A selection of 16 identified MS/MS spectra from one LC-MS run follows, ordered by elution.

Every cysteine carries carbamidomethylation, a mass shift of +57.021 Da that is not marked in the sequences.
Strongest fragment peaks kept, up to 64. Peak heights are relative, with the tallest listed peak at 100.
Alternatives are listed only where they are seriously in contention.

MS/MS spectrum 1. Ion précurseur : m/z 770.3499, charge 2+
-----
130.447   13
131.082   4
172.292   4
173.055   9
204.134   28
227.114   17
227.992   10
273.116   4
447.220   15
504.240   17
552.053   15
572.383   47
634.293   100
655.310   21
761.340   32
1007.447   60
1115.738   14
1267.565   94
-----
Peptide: GGGTPYGASHHAGADGK - 90%
Mods: none | Backbone bonds with an ion: 5 of 16 | Residues the ladder does not order: G1-T4, P5-Y6, G7-H10, H11-A12, G13-D15, G16-K17
Identified fragments:
mz,ion
173.06,int. DG
204.13,y2
273.12,b4
447.22,y5
504.24,y11²⁺
634.29,y13²⁺
655.31,y7
761.34,parent-H2O²⁺
1007.45,y11
1267.57,y13

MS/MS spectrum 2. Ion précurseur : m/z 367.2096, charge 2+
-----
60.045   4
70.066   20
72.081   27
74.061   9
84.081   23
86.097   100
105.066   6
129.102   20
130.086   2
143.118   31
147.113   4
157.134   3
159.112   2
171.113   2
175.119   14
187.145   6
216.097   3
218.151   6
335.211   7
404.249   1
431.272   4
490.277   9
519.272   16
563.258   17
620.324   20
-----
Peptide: ITDSVAK - 98%
Mods: none | Backbone bonds with an ion: 5 of 6 | Residues the ladder does not order: S4-V5
Identified fragments:
mz,ion
60.05,imm. S
72.08,imm. V
74.06,imm. T
84.08,imm. K-NH3
86.10,imm. L/I
129.10,y1-H2O
130.09,y1-NH3
143.12,int. VA-CO
147.11,y1
171.11,int. VA
187.15,a2
218.15,y2
404.25,y4
519.27,y5
620.32,y6

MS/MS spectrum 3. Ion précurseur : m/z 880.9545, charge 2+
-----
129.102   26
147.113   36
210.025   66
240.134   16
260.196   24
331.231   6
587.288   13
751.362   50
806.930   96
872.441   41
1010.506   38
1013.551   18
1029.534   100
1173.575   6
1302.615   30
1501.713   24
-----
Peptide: RGQNAQAQGVYEQALK - 90%
Mods: none | Backbone bonds with an ion: 6 of 15 | Residues the ladder does not order: R1-V10
Identified fragments:
mz,ion
129.10,y1-H2O
147.11,y1
260.20,y2
331.23,y3
587.29,b11²⁺
751.36,b14²⁺
872.44,parent-NH3²⁺
1010.51,b10
1173.58,b11
1302.62,b12
1501.71,b14

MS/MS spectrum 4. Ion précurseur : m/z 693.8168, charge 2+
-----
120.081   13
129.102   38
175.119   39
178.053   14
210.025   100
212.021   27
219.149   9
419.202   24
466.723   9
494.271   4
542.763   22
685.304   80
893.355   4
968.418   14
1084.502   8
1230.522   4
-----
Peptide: RFDESEEFATR - 90%
Mods: none | Backbone bonds with an ion: 4 of 10 | Residues the ladder does not order: F2-D3, E4-E7, F8-T10
Identified fragments:
mz,ion
120.08,imm. F
175.12,y1
419.20,b3
494.27,y4
685.30,parent-NH3²⁺
893.36,b7
1230.52,y10

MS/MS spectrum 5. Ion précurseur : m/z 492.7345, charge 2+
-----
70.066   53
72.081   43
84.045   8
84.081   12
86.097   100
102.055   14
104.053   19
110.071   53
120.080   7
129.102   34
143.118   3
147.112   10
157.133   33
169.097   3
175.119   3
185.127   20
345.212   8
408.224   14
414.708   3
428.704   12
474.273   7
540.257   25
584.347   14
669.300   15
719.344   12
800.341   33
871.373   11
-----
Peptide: LAMEYMAR - 99%
Mods: none | Backbone bonds with an ion: 5 of 7 | Residues the ladder does not order: Y5-A7
Identified fragments:
mz,ion
84.05,imm. E-H2O
86.10,imm. L/I
102.06,imm. E
104.05,imm. M
157.13,a2
175.12,y1
185.13,b2
540.26,y4
669.30,y5
800.34,y6
871.37,y7

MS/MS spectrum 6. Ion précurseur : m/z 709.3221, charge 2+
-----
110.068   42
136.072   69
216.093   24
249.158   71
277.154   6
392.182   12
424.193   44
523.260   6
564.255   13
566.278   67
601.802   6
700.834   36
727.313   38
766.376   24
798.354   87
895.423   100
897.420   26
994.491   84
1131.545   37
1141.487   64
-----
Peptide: YLDEVAYACASR - 99%
Mods: only the fixed ones | Backbone bonds with an ion: 6 of 11 | Residues the ladder does not order: Y1-L2, A8-R12
Identified fragments:
mz,ion
249.16,a2
277.15,b2
392.18,b3
564.26,y5
727.31,y6
798.35,y7
897.42,y8
1141.49,y10

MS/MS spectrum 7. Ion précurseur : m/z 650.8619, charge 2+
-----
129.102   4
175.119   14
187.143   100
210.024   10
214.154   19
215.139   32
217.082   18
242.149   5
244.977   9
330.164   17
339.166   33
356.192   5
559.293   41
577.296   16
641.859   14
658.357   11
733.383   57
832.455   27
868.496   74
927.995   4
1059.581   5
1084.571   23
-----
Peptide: QLNLVGVTGTNGK - 90%
Mods: none | Backbone bonds with an ion: 5 of 12 | Residues the ladder does not order: Q1-L2, G6-V7, T8-K13
Identified fragments:
mz,ion
129.10,y1-H2O
214.15,a2
242.15,b2
339.17,b3-NH3
356.19,b3
559.29,y6-H2O
577.30,y6
641.86,parent-H2O²⁺
658.36,y7-H2O
733.38,y8
832.46,y9
1059.58,y11

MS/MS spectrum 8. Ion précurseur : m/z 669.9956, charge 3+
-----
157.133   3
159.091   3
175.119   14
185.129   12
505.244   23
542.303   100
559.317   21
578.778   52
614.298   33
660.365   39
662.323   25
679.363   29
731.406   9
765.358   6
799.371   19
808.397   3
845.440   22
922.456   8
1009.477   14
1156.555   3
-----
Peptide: WKYDATPATENATGDIVR - 90%
Mods: none | Backbone bonds with an ion: 6 of 17 | Residues the ladder does not order: W1-T6, P7-E10, G14-V17
Identified fragments:
mz,ion
159.09,imm. W
175.12,y1
542.30,y5-NH3
559.32,y5
660.37,y6
731.41,y7
765.36,b6
845.44,y8

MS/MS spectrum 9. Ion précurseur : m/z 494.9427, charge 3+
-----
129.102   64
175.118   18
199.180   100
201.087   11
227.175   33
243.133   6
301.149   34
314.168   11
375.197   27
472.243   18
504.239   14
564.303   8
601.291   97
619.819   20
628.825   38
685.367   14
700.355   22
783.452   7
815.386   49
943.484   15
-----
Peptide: LLEALKDVPEAER - 99%
Mods: none | Backbone bonds with an ion: 10 of 12 | Residues the ladder does not order: A4-L5, A11-E12
Identified fragments:
mz,ion
175.12,y1
199.18,a2
201.09,int. EA
227.18,b2
243.13,int. LE
301.15,y5²⁺
314.17,int. LEA
375.20,y3
472.24,y8²⁺
504.24,y4
564.30,y10²⁺
601.29,y5
619.82,y11-H2O²⁺
628.83,y11²⁺
685.37,y12²⁺
700.36,y6
783.45,b7
815.39,y7
943.48,y8

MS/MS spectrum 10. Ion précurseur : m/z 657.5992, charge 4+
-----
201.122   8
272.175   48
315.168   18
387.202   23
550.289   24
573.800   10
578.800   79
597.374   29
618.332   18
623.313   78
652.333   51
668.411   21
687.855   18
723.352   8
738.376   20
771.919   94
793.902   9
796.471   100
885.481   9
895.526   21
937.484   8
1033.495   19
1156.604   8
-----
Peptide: LREVVAQVEQTAFGPAQNEKGEVK - 90%
Mods: none | Backbone bonds with an ion: 9 of 23 | Residues the ladder does not order: L1-V5, E9-Q10, P15-K24
Identified fragments:
mz,ion
315.17,int. EKG
550.29,y10²⁺
578.80,y11²⁺
597.37,b5
618.33,b11-H2O²⁺
652.33,y12²⁺
668.41,b6
687.86,y13²⁺
738.38,y14²⁺
793.90,y15-NH3²⁺
796.47,b7
895.53,b8
1156.60,y11

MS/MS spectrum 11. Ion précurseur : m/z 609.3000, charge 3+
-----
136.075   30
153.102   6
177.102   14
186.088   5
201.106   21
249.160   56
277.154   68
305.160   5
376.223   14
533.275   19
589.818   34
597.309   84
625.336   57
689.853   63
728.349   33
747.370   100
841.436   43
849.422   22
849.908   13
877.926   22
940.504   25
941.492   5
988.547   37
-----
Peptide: AGGFDEALQGYTGEVRR - 99%
Mods: none | Backbone bonds with an ion: 8 of 16 | Residues the ladder does not order: Q9-R17
Identified fragments:
mz,ion
136.08,imm. Y
186.09,b3
533.28,y9²⁺
589.82,y10²⁺
625.34,y11²⁺
689.85,y12²⁺
747.37,y13²⁺
849.42,y15²⁺
877.93,y16²⁺

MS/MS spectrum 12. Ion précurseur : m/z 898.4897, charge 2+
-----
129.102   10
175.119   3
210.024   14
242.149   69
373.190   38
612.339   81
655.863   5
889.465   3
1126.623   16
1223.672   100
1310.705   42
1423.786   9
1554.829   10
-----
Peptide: LQMLSPPQLDELQRK - 90%
Mods: none | Backbone bonds with an ion: 5 of 14 | Residues the ladder does not order: L1-Q2, P7-K15
Identified fragments:
mz,ion
129.10,y1-H2O
242.15,b2
373.19,b3
612.34,y10²⁺
655.86,y11²⁺
1126.62,y9
1223.67,y10
1310.71,y11
1423.79,y12
1554.83,y13

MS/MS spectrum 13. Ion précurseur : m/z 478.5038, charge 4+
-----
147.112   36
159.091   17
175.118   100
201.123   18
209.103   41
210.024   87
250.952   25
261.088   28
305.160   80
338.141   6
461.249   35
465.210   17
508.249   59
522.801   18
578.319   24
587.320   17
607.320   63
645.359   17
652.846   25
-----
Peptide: AHELGVMEVAHYLWKK - 90%
Mods: none | Backbone bonds with an ion: 7 of 15 | Residues the ladder does not order: A1-H2, L4-G5, V9-K15
Identified fragments:
mz,ion
147.11,y1
159.09,imm. W
209.10,b2
261.09,int. ME
338.14,b3
508.25,b5
522.80,y8²⁺
578.32,y9-H2O²⁺
587.32,y9²⁺
607.32,b6
652.85,y10²⁺

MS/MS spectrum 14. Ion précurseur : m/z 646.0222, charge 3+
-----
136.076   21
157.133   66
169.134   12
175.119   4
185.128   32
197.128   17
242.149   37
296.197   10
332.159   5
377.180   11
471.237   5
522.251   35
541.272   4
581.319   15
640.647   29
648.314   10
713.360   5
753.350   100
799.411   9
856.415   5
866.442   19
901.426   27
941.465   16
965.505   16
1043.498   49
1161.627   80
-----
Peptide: ALGAYSVLPVVLPDGEAHK - 90%
Mods: none | Backbone bonds with an ion: 7 of 18 | Residues the ladder does not order: A1-L2, A4-L8, P9-V10, P13-D14, G15-K19
Identified fragments:
mz,ion
136.08,imm. Y
157.13,a2
169.13,int. PV-CO
185.13,b2
197.13,int. PV
242.15,b3
296.20,int. PVV
377.18,y7²⁺
541.27,y5
581.32,y11²⁺
753.35,y7
866.44,y8
965.51,y9
1161.63,y11

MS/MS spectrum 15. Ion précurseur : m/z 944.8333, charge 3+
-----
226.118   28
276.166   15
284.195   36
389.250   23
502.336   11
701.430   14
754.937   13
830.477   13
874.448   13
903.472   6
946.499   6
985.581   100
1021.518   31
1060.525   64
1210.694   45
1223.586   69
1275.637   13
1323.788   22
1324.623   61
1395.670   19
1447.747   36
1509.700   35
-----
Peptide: ALVVALRDFPQINATYDDEAQIITR - 99%
Mods: none | Backbone bonds with an ion: 13 of 24 | Residues the ladder does not order: A1-V3, V4-F9, P10-Q11, A20-Q21, T24-R25
Identified fragments:
mz,ion
226.12,int. PQ
276.17,y2
284.20,b3
389.25,y3
502.34,y4
701.43,y6
754.94,b14²⁺
830.48,y7
985.58,b9
1060.53,y9
1210.69,b11
1223.59,y10
1323.79,b12
1324.62,y11
1395.67,y12
1509.70,y13

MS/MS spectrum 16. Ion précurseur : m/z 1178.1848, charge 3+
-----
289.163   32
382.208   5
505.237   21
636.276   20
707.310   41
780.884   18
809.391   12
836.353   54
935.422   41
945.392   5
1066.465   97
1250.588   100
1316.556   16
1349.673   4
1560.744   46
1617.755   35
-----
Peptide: GAGTNESDNVEELSYEGYGPGGVAIMVEAMTDNR - 90%
Mods: none | Backbone bonds with an ion: 13 of 33 | Residues the ladder does not order: G1-V10, E11-L13, S14-Y18, P20-G22, A24-I25, T31-D32, N33-R34
Identified fragments:
mz,ion
289.16,y2
382.21,int. PGGVA
505.24,y4
636.28,y5
707.31,y6
780.88,y15²⁺
809.39,y16²⁺
836.35,y7
935.42,y8
945.39,b10
1066.47,y9
1250.59,y11
1316.56,b13
1349.67,y12
1560.74,y15
1617.76,y16

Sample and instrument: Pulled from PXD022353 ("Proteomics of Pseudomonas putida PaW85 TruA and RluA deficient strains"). Sample organism: Pseudomonas putida KT2440. Recorded for this sample: strain: PaW85 (KT2440 isogenic); material: whole cells; genotype: wild type; medium: M9 glucose + casamino acids; time: mid-log phase. The peptides result from digestion with trypsin. The data come from LTQ Orbitrap XL.